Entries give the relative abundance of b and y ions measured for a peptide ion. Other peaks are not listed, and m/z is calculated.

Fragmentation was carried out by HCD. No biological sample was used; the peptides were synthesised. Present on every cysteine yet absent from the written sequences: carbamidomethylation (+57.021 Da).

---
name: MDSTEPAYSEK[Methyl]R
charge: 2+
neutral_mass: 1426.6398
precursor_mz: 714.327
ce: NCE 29
mzs: [175.119, 247.075, 317.230, 334.107, 432.732, 435.154, 497.254, 533.304, 547.777, 564.197, 591.293, 648.807, 767.405, 864.457, 993.500, 1094.548, 1181.580]
intensities: [3.0, 11.0, 9.0, 5.0, 31.0, 4.0, 5.0, 5.0, 3.0, 4.0, 58.0, 12.0, 2.0, 100.0, 17.0, 4.0, 10.0]
label: ["y1+", "b2+", "y2+", "b3+", "y7++", "b4+", "y8++", "y4+", "y9++", "b5+", "y10++", "y11++", "y6+", "y7+", "y8+", "y9+", "y10+"]

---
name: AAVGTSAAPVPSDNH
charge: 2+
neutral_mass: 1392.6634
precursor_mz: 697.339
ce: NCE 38
mzs: [143.081, 156.077, 242.150, 270.120, 299.171, 385.147, 400.219, 472.179, 487.251, 558.288, 569.231, 668.300, 765.353, 836.390, 907.427, 994.459, 1152.528]
intensities: [15.0, 22.0, 6.0, 22.0, 6.0, 10.0, 3.0, 8.0, 2.0, 1.0, 100.0, 3.0, 15.0, 5.0, 2.0, 2.0, 1.0]
label: ["b2+", "y1+", "b3+", "y2+", "b4+", "y3+", "b5+", "y4+", "b6+", "b7+", "y5+", "y6+", "y7+", "y8+", "y9+", "y10+", "y12+"]

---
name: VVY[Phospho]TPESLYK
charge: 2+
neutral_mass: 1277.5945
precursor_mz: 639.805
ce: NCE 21
mzs: [147.113, 199.144, 310.176, 423.260, 442.174, 510.292, 540.736, 543.221, 590.270, 736.388, 769.317, 837.435, 969.433, 1080.465, 1132.496, 1179.533]
intensities: [3.0, 55.0, 5.0, 2.0, 18.0, 4.0, 1.0, 15.0, 41.0, 26.0, 2.0, 18.0, 2.0, 100.0, 2.0, 4.0]
label: ["y1+", "b2+", "y2+", "y3+", "b3+", "y4+", "y8++", "b4+", "y9++", "y6+", "b6+", "y7+", "b8+", "y8+", "b9+", "y9+"]

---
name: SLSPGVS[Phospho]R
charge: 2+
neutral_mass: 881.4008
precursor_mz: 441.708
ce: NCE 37
mzs: [175.119, 201.123, 288.155, 298.134, 342.117, 498.207, 595.260, 682.292]
intensities: [36.0, 100.0, 11.0, 13.0, 3.0, 8.0, 10.0, 2.0]
label: ["y1+", "b2+", "b3+", "y5++", "y2+", "y4+", "y5+", "y6+"]

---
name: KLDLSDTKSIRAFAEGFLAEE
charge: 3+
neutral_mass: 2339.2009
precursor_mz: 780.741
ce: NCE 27
mzs: [148.060, 242.186, 277.103, 348.140, 357.213, 461.224, 470.297, 557.329, 629.362, 672.356, 738.414, 773.404, 773.933, 834.933, 838.454, 866.965, 892.447, 901.499, 935.963, 940.499, 988.531, 992.505, 997.041, 1032.560, 1050.018, 1083.499, 1097.081, 1106.560]
intensities: [38.0, 2.0, 22.0, 17.0, 6.0, 7.0, 3.0, 2.0, 2.0, 11.0, 6.0, 1.0, 6.0, 2.0, 16.0, 32.0, 1.0, 2.0, 2.0, 100.0, 6.0, 2.0, 83.0, 79.0, 3.0, 3.0, 21.0, 3.0]
label: ["y1+", "b2+", "y2+", "y3+", "b3+", "y4+", "b4+", "b5+", "b11++", "b6+", "b13++", "b7+", "b14++", "y15++", "b15++", "b16++", "y16++", "b8+", "y17++", "b17++", "b9+", "y18++", "b18++", "b19++", "y19++", "y10+", "b20++", "y20++"]

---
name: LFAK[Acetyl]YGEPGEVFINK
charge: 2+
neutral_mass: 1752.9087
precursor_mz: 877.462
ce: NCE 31
mzs: [147.113, 261.160, 332.197, 374.240, 502.302, 521.308, 620.377, 665.366, 711.867, 749.419, 806.441, 851.430, 903.493, 1032.536, 1089.557, 1233.615, 1252.621, 1422.726, 1493.767]
intensities: [7.0, 60.0, 12.0, 14.0, 13.0, 33.0, 14.0, 5.0, 1.0, 3.0, 5.0, 8.0, 100.0, 7.0, 59.0, 4.0, 66.0, 9.0, 8.0]
label: ["y1+", "b2+", "b3+", "y3+", "b4+", "y4+", "y5+", "b5+", "y12++", "y6+", "y7+", "b7+", "y8+", "y9+", "y10+", "b11+", "y11+", "y12+", "y13+"]

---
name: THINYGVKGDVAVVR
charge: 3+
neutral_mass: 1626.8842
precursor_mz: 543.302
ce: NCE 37
mzs: [175.119, 239.114, 274.187, 352.198, 373.256, 422.256, 444.293, 466.241, 471.790, 500.301, 543.361, 581.833, 629.304, 638.854, 658.388, 686.326, 695.396, 715.410, 785.394, 843.505, 942.573, 999.595, 1162.658]
intensities: [20.0, 65.0, 5.0, 16.0, 5.0, 17.0, 24.0, 9.0, 2.0, 6.0, 43.0, 10.0, 2.0, 15.0, 13.0, 11.0, 17.0, 100.0, 4.0, 39.0, 6.0, 15.0, 5.0]
label: ["y1+", "b2+", "y2+", "b3+", "y3+", "y8++", "y4+", "b4+", "y9++", "y10++", "y5+", "y11++", "b5+", "y12++", "y6+", "b6+", "y13++", "y7+", "b7+", "y8+", "y9+", "y10+", "y11+"]

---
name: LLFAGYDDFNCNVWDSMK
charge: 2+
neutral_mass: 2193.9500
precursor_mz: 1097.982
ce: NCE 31
mzs: [147.113, 227.175, 278.153, 365.185, 374.244, 480.212, 502.302, 666.292, 765.360, 879.403, 1039.434, 1153.476, 1300.545, 1415.572, 1530.599, 1693.662, 1750.684, 1821.721]
intensities: [16.0, 100.0, 11.0, 39.0, 35.0, 37.0, 5.0, 89.0, 18.0, 22.0, 25.0, 36.0, 29.0, 18.0, 29.0, 11.0, 28.0, 12.0]
label: ["y1+", "b2+", "y2+", "y3+", "b3+", "y4+", "b5+", "y5+", "y6+", "y7+", "y8+", "y9+", "y10+", "y11+", "y12+", "y13+", "y14+", "y15+"]

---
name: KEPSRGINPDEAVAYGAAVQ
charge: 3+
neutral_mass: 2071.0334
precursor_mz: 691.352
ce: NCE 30
mzs: [147.076, 246.145, 258.145, 317.182, 547.783, 608.304, 612.304, 647.823, 697.357, 732.876, 814.407, 842.918, 878.437, 882.479, 907.955, 913.955, 963.489, 1094.559, 1223.601, 1294.639, 1393.707, 1464.744]
intensities: [100.0, 32.0, 3.0, 2.0, 2.0, 2.0, 3.0, 16.0, 26.0, 50.0, 13.0, 36.0, 42.0, 4.0, 2.0, 48.0, 11.0, 2.0, 1.0, 2.0, 2.0, 2.0]
label: ["y1+", "y2+", "b2+", "y3+", "b10++", "y6+", "b11++", "b12++", "b13++", "b14++", "b15++", "b16++", "b17++", "b8+", "y18++", "b18++", "b19++", "b10+", "b11+", "b12+", "b13+", "b14+"]

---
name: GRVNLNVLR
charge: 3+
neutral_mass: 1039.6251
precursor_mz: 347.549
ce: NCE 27
mzs: [175.119, 194.139, 214.130, 270.666, 288.203, 313.198, 387.271, 427.241, 501.314, 540.325, 614.398, 654.368]
intensities: [34.0, 2.0, 10.0, 3.0, 56.0, 7.0, 52.0, 100.0, 44.0, 25.0, 2.0, 15.0]
label: ["y1+", "y3++", "b2+", "b5++", "y2+", "b3+", "y3+", "b4+", "y4+", "b5+", "y5+", "b6+"]

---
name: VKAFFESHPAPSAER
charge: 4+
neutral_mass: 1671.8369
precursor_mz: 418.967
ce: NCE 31
mzs: [175.119, 188.103, 228.171, 280.145, 299.208, 304.162, 364.190, 372.194, 375.199, 432.720, 446.276, 462.231, 473.743, 476.236, 500.249, 522.269, 525.263, 540.757, 557.788, 559.283, 593.345, 614.291, 630.321, 687.826, 722.387, 723.344, 727.373, 809.419, 946.478]
intensities: [90.0, 4.0, 20.0, 30.0, 7.0, 50.0, 6.0, 2.0, 100.0, 8.0, 6.0, 79.0, 26.0, 8.0, 1.0, 11.0, 4.0, 9.0, 38.0, 50.0, 2.0, 9.0, 6.0, 3.0, 1.0, 2.0, 45.0, 2.0, 10.0]
label: ["y1+", "y3++", "b2+", "y5++", "b3+", "y2+", "y7++", "b10+++", "y3+", "y8++", "b4+", "y4+", "b8++", "y9++", "b14+++", "b9++", "y14+++", "y10++", "b10++", "y5+", "b5+", "y11++", "y6+", "y12++", "b6+", "y13++", "y7+", "b7+", "b8+"]

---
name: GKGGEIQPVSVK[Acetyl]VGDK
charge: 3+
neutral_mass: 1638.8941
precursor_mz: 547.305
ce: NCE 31
mzs: [147.113, 186.124, 262.140, 271.650, 319.161, 335.680, 384.206, 387.721, 418.230, 429.209, 477.256, 485.782, 542.293, 588.335, 670.352, 687.404, 774.436, 866.473, 873.504, 970.557, 1052.573]
intensities: [5.0, 8.0, 2.0, 4.0, 11.0, 12.0, 9.0, 1.0, 19.0, 16.0, 2.0, 28.0, 29.0, 25.0, 55.0, 14.0, 100.0, 3.0, 16.0, 55.0, 1.0]
label: ["y1+", "b2+", "y2+", "b6++", "y3+", "b7++", "b8++", "y7++", "y4+", "b5+", "b10++", "y9++", "b6+", "y5+", "b7+", "y6+", "y7+", "b9+", "y8+", "y9+", "b11+"]

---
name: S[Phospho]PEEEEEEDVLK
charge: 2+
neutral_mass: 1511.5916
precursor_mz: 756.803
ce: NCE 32
mzs: [147.113, 260.197, 265.058, 359.265, 394.101, 474.292, 523.144, 603.335, 652.186, 673.304, 732.377, 861.420, 990.463, 1119.505, 1248.548, 1345.601]
intensities: [28.0, 28.0, 13.0, 17.0, 18.0, 15.0, 3.0, 13.0, 2.0, 37.0, 21.0, 29.0, 43.0, 100.0, 20.0, 2.0]
label: ["y1+", "y2+", "b2+", "y3+", "b3+", "y4+", "b4+", "y5+", "b5+", "y11++", "y6+", "y7+", "y8+", "y9+", "y10+", "y11+"]